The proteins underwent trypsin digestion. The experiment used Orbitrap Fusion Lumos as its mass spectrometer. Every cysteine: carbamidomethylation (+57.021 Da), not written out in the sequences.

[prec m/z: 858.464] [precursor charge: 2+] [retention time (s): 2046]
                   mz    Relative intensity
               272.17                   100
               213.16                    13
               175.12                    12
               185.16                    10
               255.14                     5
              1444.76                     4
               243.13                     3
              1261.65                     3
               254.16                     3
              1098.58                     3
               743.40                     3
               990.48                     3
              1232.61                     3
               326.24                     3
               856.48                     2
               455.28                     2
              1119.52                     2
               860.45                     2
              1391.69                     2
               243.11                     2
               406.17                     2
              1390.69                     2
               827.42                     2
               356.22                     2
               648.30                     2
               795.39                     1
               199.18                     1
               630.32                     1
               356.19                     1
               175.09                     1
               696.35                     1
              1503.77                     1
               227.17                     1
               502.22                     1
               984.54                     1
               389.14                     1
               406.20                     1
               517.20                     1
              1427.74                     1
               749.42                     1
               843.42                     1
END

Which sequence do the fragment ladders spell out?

Precursor (2+) at m/z 858.464: neutral mass 1714.913 Da.

y series, read from the C-terminus, beginning at water plus a proton (19.018):
y1 175.12: +156.10 = R
y2 272.17: +97.05 = P
y4 502.22: +230.05 = tentatively D + D
y5 630.32: +128.10 = K
y6 743.40: +113.08 = L/I
y7 856.48: +113.08 = L/I
y8 984.54: +128.06 = Q
y9 1098.58: +114.04 = N
y10 1261.65: +163.07 = Y
y11 1390.69: +129.04 = E
y12 1503.77: +113.08 = L/I
Last y -> MH+ (whole peptide): 212.15 = a gap that may be L/I + V (this step gives no order)

From the N-terminus, the b series, with one proton (1.007) as its origin:
b2 213.16: +212.15 = a gap that may be L/I + V (this step gives no order)
b3 326.24: +113.08 = L/I
b4 455.28: +129.04 = E
b? 860.45: +405.17 = a stretch that the mass alone does not identify
b? 1444.76: +584.31 = a stretch that the mass alone does not identify
How far from the last b ion to MH+ minus water? 253.15 = a gap that may be P + R (this step gives no order)

What the steps support is [gap 212.15]LEYNQLLK[gap 230.05]PR; they leave the rest open. L = Leu or Ile.

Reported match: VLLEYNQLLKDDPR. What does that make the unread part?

Gap 212.15 -> VL (212.152)
Gap 230.05 -> DD (230.054)
Peptide mass: 1714.925 Da (calculated).

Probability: 0.99
Annotated peaks: 272.17 = y2, 213.16 = b2, 175.12 = y1, 185.16 = a2, 255.14 = y2-NH3, 1444.76 = b12, 243.13 = int. LE, 1261.65 = y10, 254.16 = y2-H2O, 1098.58 = y9, 743.40 = y6, 326.24 = b3, 856.48 = y7, 455.28 = b4, 860.45 = b7, 1391.69 = y11 isotope, 243.11 = int. NQ, 406.17 = int. YNQ, 1390.69 = y11, 356.22 = int. LLE, 199.18 = int. LL-CO, 630.32 = y5, 356.19 = int. NQL, 1503.77 = y12, 227.17 = int. LL, 502.22 = y4, 984.54 = y8, 406.20 = int. LEY, 1427.74 = b12-NH3, 843.42 = b7-NH3